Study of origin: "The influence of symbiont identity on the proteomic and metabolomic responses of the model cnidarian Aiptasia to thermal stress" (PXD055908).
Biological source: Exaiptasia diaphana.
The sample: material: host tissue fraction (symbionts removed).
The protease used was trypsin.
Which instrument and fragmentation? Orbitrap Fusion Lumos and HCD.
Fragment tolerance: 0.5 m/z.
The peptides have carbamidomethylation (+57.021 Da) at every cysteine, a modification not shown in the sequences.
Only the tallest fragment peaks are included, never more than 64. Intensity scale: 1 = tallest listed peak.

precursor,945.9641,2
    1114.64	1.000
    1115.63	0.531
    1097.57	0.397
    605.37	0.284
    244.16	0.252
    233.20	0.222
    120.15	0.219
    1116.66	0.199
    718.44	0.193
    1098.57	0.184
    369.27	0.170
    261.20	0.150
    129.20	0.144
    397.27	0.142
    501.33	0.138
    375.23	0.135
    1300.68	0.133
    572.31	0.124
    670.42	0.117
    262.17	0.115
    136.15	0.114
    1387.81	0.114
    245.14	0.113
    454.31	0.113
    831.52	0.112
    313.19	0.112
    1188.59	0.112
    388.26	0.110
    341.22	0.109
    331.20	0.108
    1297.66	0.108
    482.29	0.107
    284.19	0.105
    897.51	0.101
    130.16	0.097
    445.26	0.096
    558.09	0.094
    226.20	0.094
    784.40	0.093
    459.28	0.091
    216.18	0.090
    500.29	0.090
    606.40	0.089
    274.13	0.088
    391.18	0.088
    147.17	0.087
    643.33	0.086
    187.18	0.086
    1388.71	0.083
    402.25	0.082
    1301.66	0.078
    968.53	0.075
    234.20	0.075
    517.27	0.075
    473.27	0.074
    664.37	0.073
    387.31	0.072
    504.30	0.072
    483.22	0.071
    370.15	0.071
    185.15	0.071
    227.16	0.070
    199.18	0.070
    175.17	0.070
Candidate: LFNESGEPGEIICNLAK
Match confidence: 99%
Mods: only the fixed ones
Precursor mass error: -3.0 ppm
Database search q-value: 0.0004
Protein: UspA domain-containing protein (A0A913Y4P8)
Species: Exaiptasia diaphana
Measured neutral mass: 1889.914 Da
Residues the ladder does not order: L1-F2, G6-E7, P8-E10, L15-A16
Assigned peaks: {"immonium F": 120.15, "y1-H2O": 129.20, "y1": 147.17, "a2": 233.20, "b2": 261.20, "y3-H2O": 313.19, "y3": 331.20, "b3": 375.23, "y4": 445.26, "b4": 504.30, "y10++": 558.09, "y5": 605.37, "y5 isotope": 606.40, "y6": 718.44, "y7": 831.52, "y10-NH3": 1097.57, "y10-NH3 isotope": 1098.57, "y10": 1114.64, "y10 isotope": 1115.63, "y12": 1300.68, "y12 isotope": 1301.66, "y13": 1387.81, "y13 isotope": 1388.71}